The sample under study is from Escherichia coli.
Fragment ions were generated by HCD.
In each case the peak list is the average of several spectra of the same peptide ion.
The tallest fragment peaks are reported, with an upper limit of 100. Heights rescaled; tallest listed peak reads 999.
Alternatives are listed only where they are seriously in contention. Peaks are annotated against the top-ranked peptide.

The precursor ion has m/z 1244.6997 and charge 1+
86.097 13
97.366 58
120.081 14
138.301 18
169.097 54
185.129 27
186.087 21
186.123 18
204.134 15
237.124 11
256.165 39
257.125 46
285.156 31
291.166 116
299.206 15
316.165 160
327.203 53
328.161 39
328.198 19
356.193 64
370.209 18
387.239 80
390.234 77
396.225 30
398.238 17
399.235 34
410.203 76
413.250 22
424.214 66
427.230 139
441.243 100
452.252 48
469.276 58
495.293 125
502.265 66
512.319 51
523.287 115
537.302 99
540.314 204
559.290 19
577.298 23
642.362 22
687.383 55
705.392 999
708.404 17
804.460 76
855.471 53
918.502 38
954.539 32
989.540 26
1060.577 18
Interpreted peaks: 86.097 immonium L/I, 120.081 immonium F, 169.097 PA internal, 185.129 b2, 186.087 AN internal, 186.123 y2-18, 204.134 y2, 256.165 b3, 257.125 AAN internal, 285.156 ANV internal, 291.166 y3, 299.206 a4, 316.165 PAF internal, 327.203 b4, 328.161 AAAN internal, 356.193 AANV internal, 390.234 y4, 413.250 a5, 441.243 b5, 502.265 PAFVS internal, 512.319 a6, 523.287 b6-17, 537.302 y5, 540.314 b6, 559.290 PAFVSG internal, 687.383 y7-18, 705.392 y7, 708.404 b8, 804.460 y8, 855.471 b9, 918.502 y9, 954.539 b10, 989.540 y10, 1060.577 y11
Peptide: IAAANVPAFVSGK (confidence 99%)
PTMs: none
Calculated monoisotopic mass: 1243.6925 Da
Backbone bonds with an ion: 9 of 12
From protein: DNA-binding protein HU-alpha (hupA, P0ACF0)
Order not fixed by the main ion series: I1-A2, P7-A8, G12-K13